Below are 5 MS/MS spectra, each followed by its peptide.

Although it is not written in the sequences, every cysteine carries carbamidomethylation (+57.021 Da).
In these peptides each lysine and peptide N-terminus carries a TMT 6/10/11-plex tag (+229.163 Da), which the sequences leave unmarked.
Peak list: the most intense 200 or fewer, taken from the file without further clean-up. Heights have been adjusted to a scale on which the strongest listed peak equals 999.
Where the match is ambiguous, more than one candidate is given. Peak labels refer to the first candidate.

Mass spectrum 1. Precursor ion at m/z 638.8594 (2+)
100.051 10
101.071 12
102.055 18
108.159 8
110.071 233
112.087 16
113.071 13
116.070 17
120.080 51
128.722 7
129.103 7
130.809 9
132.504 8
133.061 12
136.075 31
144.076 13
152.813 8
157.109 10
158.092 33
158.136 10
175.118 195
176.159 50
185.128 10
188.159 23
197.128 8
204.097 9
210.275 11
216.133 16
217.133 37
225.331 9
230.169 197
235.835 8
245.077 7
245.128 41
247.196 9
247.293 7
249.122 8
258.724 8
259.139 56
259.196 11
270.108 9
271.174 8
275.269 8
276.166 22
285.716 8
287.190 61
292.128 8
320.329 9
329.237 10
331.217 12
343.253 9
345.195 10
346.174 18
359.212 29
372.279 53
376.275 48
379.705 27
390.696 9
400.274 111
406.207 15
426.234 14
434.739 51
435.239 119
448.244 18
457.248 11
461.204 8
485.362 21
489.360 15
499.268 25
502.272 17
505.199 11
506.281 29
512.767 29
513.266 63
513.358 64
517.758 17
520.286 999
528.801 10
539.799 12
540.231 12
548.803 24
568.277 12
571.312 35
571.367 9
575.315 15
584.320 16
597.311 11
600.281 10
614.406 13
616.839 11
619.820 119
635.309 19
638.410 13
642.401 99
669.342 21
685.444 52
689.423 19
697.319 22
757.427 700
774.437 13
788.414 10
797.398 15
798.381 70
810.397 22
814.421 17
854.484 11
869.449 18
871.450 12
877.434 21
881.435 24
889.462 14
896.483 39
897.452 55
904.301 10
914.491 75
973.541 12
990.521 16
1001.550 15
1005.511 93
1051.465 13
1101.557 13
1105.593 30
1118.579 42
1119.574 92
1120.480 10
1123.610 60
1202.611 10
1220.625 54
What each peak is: y1 +R = 175.118, y2 +T = 276.166, y4 +PF = 520.286, y5 +D = 635.309, y7 +LE = 877.434, y8 +L = 990.521, b1 +G = 287.190, b2 +L = 400.274, b3 +L = 513.358, b4 +E = 642.401, b5 +D = 757.427, b6 +P = 854.484, b7 +F = 1001.550, y1-18 = 157.109, y1-17 = 158.092, y2-17 = 259.139, y3-17 = 406.207, y4-18 = 502.272, a1 = 259.196, a2 = 372.279, a3 = 485.362, a4 = 614.406, internal PF-28 = 217.133, internal ED = 245.077, internal PF = 245.128, internal FT = 249.122, internal PFT = 346.174, internal DPFT = 461.204, E immonium = 102.055, R-17 immonium = 112.087, F immonium = 120.080, intact tag = 230.169
Best match: GLLEDPFTR
Assignment confidence: 99%
Theoretical neutral mass: 1275.7026 Da; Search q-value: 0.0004; Protein match: DUF4485 domain-containing protein (NEMVEDRAFT_v1g248717, A7T4U5)

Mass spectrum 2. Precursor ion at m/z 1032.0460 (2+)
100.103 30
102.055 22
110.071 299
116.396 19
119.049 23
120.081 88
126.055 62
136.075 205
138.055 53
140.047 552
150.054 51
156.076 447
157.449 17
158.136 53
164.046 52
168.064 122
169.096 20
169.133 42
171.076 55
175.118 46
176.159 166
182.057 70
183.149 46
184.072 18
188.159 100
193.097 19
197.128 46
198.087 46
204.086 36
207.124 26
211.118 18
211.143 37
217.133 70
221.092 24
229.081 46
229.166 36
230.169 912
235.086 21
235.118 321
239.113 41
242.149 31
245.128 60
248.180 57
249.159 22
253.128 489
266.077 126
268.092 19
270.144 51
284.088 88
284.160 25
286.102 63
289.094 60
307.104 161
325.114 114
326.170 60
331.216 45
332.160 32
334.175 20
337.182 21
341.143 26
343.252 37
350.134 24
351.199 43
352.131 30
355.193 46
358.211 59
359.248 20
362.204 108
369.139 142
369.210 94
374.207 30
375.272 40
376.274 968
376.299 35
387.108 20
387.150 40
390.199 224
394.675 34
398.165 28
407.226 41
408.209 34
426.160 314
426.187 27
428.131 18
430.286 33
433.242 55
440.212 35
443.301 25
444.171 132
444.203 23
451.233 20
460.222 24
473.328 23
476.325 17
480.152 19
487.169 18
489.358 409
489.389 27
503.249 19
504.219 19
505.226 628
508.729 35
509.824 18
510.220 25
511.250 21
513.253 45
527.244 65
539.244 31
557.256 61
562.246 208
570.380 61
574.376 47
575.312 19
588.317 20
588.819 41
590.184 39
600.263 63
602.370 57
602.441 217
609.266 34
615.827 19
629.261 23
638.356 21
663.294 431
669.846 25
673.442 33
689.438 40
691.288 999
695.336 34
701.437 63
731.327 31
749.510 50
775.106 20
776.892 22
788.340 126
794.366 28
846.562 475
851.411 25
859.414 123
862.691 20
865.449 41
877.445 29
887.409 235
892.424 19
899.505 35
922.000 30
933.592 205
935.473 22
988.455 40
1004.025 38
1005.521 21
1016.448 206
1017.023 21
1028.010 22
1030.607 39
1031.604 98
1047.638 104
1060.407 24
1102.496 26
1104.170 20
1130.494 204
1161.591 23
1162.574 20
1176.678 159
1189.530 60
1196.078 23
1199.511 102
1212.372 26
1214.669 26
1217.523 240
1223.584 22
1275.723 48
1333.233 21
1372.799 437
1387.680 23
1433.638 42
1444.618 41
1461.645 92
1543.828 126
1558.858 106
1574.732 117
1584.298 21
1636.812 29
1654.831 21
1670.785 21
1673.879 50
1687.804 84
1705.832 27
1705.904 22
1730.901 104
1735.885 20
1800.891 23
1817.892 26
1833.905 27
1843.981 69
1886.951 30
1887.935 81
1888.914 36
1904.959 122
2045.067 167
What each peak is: y1 +K = 376.274, y2 +I = 489.358, y3 +L = 602.441, y4 +F = 749.510, y5 +P = 846.562, y6 +S = 933.592, y7 +N = 1047.638, y8 +E = 1176.678, y10 +PV = 1372.799, y12 +GE = 1558.858, y13 +D = 1673.879, b1 +C = 390.199, b2 +D = 505.226, b3 +G = 562.246, b4 +E = 691.288, b5 +P = 788.340, b6 +V = 887.409, b7 +E = 1016.448, b8 +N = 1130.494, b9 +S = 1217.523, b11 +PF = 1461.645, b12 +L = 1574.732, b13 +I = 1687.804, y1-17 = 359.248, b9-18 = 1199.511, b11-17 = 1444.618, b13-17 = 1670.785, a1 = 362.204, a4 = 663.294, a6 = 859.414, a7 = 988.455, a8 = 1102.496, a9 = 1189.530, internal PV-28 = 169.133, internal PV = 197.128, internal PF-28 = 217.133, internal PF = 245.128, internal EPV = 326.170, internal SPF = 332.160, internal PFL = 358.211, internal PVEN = 440.212, internal PVENS = 527.244, E immonium = 102.055, F immonium = 120.081, intact tag = 230.169
Best match: CDGEPVENSPFLIK
Assignment confidence: 99%
Theoretical neutral mass: 2062.0811 Da; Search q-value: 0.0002; Protein match: Calponin-homology (CH) domain-containing protein (NEMVEDRAFT_v1g240553, A7RTE6)

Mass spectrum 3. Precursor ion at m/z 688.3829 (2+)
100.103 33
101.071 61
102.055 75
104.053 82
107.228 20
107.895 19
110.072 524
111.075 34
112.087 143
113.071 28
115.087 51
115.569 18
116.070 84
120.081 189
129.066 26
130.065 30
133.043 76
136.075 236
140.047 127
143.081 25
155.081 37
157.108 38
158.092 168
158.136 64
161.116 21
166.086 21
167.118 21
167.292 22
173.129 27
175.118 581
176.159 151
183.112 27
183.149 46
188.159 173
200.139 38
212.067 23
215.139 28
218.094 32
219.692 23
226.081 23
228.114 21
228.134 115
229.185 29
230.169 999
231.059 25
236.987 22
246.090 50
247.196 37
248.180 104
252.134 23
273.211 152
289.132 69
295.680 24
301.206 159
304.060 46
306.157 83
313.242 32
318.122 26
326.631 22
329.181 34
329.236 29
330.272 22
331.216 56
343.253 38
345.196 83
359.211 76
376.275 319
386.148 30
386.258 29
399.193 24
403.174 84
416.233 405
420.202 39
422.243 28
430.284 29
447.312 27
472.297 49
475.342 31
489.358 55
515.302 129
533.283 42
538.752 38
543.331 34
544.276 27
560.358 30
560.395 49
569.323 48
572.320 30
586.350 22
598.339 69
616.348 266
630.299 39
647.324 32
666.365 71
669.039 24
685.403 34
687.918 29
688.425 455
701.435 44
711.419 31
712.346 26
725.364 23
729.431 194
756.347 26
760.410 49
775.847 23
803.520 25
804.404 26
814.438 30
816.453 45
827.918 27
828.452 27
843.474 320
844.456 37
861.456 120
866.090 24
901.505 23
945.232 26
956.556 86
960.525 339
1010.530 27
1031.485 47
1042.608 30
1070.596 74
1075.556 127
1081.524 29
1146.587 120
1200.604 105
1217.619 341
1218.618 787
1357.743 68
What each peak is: y1 +R = 175.118, y2 +M = 306.157, y3 +N = 420.202, y4 +L = 533.283, y5 +N = 647.324, y6 +I = 760.410, y7 +T = 861.456, y8 +V = 960.525, y9 +D = 1075.556, b1 +A = 301.206, b2 +D = 416.233, b3 +V = 515.302, b4 +T = 616.348, b5 +I = 729.431, b6 +N = 843.474, b7 +L = 956.556, b8 +N = 1070.596, y1-18 = 157.108, y1-17 = 158.092, y2-17 = 289.132, y3-17 = 403.174, y5-17 = 630.299, b4-18 = 598.339, b5-18 = 711.419, a1 = 273.211, a5 = 701.435, a8 = 1042.608, internal TIN = 329.181, M immonium = 104.053, R-17 immonium = 112.087, intact tag = 230.169
Best match: ADVTINLNMR
Assignment confidence: 99%
Theoretical neutral mass: 1374.7492 Da; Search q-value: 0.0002; Protein match: RNA helicase aquarius (NEMVEDRAFT_v1g172247, A7SMW5)

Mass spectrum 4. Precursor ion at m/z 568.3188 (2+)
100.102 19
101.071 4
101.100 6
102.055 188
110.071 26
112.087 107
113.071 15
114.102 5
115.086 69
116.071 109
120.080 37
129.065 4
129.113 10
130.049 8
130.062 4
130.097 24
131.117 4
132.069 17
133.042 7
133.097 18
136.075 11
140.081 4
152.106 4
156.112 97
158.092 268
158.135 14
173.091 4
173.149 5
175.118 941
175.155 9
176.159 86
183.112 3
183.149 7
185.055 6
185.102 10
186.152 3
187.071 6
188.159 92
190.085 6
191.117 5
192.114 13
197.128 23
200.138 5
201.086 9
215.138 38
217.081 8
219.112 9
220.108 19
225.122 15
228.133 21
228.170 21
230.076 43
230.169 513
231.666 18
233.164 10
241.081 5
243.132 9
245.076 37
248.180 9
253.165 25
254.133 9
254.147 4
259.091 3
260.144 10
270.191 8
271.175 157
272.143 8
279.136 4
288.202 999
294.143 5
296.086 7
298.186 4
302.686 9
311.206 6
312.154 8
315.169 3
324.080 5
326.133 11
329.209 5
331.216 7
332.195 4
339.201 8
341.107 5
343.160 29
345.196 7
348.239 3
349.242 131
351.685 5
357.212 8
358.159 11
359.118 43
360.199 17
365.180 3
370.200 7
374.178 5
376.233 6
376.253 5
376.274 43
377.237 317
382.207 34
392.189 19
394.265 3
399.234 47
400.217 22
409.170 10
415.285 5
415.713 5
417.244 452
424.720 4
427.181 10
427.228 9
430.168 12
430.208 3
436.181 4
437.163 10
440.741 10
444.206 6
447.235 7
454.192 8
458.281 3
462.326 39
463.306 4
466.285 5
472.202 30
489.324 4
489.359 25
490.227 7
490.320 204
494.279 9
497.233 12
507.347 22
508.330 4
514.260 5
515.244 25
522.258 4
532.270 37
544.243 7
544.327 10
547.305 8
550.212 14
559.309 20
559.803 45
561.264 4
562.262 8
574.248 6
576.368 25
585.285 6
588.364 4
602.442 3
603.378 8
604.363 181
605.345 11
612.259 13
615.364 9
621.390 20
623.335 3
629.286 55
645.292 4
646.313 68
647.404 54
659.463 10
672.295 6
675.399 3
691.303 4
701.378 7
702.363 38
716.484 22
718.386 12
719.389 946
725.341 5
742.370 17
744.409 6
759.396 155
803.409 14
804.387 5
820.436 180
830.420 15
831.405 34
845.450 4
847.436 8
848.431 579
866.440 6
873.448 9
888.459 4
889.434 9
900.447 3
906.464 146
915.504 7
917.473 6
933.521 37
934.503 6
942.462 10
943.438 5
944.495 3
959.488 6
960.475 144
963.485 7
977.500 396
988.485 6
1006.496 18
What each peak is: y1 +R = 175.118, y2 +L = 288.202, y3 +E = 417.244, y4 +D = 532.270, y5 +N = 646.313, y6 +L = 759.396, b1 +F = 377.237, b2 +L = 490.320, b3 +N = 604.363, b4 +D = 719.389, b5 +E = 848.431, y1-17 = 158.092, y2-18 = 270.191, y2-17 = 271.175, y3-18 = 399.234, y3-17 = 400.217, y4-18 = 514.260, y4-17 = 515.244, y5-17 = 629.286, y6-17 = 742.370, b4-18 = 701.378, b4-17 = 702.363, b5-18 = 830.420, b5-17 = 831.405, b6-17 = 944.495, a1 = 349.242, a2 = 462.326, a3 = 576.368, a5 = 820.436, precursor-18^2 = 559.309, precursor-17^2 = 559.803, internal LN-28 = 200.138, internal EL-28 = 215.138, internal DE-28 = 217.081, internal EL-18 = 225.122, internal LN = 228.133, internal ND = 230.076, internal EL = 243.132, internal DE = 245.076, internal NDE-18 = 341.107, internal LND = 343.160, internal DEL = 358.159, internal NDE = 359.118, internal LNDE = 472.202, E immonium = 102.055, R-17 immonium = 112.087, F immonium = 120.080, R immonium = 129.113, intact tag = 230.169
Best match: FLNDELR
Assignment confidence: 99%
Theoretical neutral mass: 1134.6236 Da; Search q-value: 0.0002; Protein match: Uncharacterized protein (NEMVEDRAFT_v1g246748, A7SQE6)

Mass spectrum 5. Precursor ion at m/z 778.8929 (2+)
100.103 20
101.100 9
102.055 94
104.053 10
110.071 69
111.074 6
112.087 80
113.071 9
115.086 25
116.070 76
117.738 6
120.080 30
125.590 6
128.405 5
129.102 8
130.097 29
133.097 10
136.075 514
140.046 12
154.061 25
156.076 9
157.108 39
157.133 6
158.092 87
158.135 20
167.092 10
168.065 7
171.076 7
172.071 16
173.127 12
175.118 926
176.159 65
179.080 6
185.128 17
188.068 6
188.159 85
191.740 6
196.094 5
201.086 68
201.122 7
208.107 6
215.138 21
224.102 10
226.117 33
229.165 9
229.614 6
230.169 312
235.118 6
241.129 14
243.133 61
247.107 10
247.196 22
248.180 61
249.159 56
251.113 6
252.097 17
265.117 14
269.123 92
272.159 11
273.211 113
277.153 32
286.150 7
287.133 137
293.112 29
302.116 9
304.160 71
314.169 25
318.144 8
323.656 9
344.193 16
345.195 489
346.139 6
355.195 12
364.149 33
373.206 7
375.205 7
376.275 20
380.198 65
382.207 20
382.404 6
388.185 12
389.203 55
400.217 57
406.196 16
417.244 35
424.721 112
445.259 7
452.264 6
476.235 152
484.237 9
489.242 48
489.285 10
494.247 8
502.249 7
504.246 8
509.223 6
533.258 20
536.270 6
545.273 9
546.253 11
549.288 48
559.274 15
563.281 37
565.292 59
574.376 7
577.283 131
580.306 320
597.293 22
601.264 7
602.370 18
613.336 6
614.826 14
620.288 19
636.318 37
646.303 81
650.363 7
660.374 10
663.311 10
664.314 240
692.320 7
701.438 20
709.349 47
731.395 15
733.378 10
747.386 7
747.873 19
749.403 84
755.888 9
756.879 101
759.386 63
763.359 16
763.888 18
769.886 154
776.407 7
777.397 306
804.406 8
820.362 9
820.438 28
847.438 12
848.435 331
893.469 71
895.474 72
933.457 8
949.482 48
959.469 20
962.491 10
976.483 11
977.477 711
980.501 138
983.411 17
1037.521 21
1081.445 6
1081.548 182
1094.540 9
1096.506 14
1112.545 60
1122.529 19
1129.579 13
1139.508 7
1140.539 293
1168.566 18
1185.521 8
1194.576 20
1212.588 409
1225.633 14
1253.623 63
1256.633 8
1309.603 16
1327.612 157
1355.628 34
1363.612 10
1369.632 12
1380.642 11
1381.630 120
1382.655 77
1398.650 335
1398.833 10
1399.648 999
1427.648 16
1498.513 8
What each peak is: y1 +R = 175.118, y2 +E = 304.160, y3 +I = 417.244, y4 +Y = 580.306, y5 +E = 709.349, y7 +LA = 893.469, y8 +S = 980.501, y9 +T = 1081.548, y10 +M = 1212.588, b1 +D = 345.195, b2 +M = 476.235, b3 +T = 577.283, b4 +S = 664.314, b6 +LA = 848.435, b7 +E = 977.477, b8 +Y = 1140.539, b9 +I = 1253.623, b10 +E = 1382.655, y1-18 = 157.108, y1-17 = 158.092, y2-18 = 286.150, y2-17 = 287.133, y3-17 = 400.217, y4-17 = 563.281, y5-17 = 692.320, y6-17 = 763.359, y8-18 = 962.491, y10-18 = 1194.576, b3-18 = 559.274, b4-18 = 646.303, b5-18 = 759.386, b7-18 = 959.469, b8-18 = 1122.529, a3 = 549.288, a4 = 636.318, a6 = 820.438, a7 = 949.482, a8 = 1112.545, a9 = 1225.633, precursor-18^2 = 769.886, internal LA-28 = 157.133, internal SL-28 = 173.127, internal LA = 185.128, internal AE = 201.086, internal SL = 201.122, internal IE-28 = 215.138, internal IE = 243.133, internal YI-28 = 249.159, internal EY-28 = 265.117, internal SLA = 272.159, internal YI = 277.153, internal EY = 293.112, internal LAE = 314.169, internal AEY-18 = 346.139, internal AEY = 364.149, internal TSLA = 373.206, internal EYI-18 = 388.185, internal EYI = 406.196, E immonium = 102.055, M immonium = 104.053, R-17 immonium = 112.087, Y immonium = 136.075, intact tag = 230.169
Best match: DMTSLAEYIER
Assignment confidence: 99%
Theoretical neutral mass: 1555.7755 Da; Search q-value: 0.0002; Protein match: Histidine kinase/HSP90-like ATPase domain-containing protein (NEMVEDRAFT_v1g181671, A7RT97)

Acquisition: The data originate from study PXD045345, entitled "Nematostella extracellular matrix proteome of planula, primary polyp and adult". In terms of species, the sample is from Nematostella vectensis. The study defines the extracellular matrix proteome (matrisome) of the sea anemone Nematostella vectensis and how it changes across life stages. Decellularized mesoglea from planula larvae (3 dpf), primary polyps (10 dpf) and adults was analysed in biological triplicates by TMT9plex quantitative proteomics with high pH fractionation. Protein digestion was performed with trypsin. Note that the instrument was Q Exactive.